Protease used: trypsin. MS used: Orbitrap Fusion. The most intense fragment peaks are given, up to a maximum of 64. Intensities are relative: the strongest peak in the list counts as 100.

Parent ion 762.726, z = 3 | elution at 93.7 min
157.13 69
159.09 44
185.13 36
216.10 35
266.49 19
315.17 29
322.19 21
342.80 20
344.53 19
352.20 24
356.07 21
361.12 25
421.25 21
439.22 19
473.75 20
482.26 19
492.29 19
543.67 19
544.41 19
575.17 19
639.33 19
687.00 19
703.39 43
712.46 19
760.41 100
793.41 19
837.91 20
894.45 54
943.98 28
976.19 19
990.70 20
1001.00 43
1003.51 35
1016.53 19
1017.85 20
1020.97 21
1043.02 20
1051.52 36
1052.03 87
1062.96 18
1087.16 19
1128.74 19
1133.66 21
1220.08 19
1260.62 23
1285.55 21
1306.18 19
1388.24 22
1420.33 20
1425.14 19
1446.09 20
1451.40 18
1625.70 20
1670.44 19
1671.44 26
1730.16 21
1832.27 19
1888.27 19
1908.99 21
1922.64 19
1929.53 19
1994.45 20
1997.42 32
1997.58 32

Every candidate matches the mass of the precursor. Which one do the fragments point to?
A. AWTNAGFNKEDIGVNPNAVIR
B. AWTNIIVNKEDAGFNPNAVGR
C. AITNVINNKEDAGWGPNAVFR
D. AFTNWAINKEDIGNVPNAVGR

Candidate C. b and y ions matched: 0 for A, 0 for B, 14 for C and 0 for D.

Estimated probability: 99%
What each peak is: a2 (157.13) | imm. W (159.09) | b2 (185.13) | int(TNV) (315.17) | y2 (322.19) | y6^2 (352.20) | y3 (421.25) | y8^2 (473.75) | b5-17 (482.26) | y4 (492.29) | y6 (703.39) | y7 (760.41) | y15^2 (837.91) | y16^2 (894.45) | y17^2 (943.98) | y18^2 (1001.00) | y9 (1003.51) | y19-17^2 (1043.02) | y19^2 (1051.52) | y19^2 M+1 (1052.03)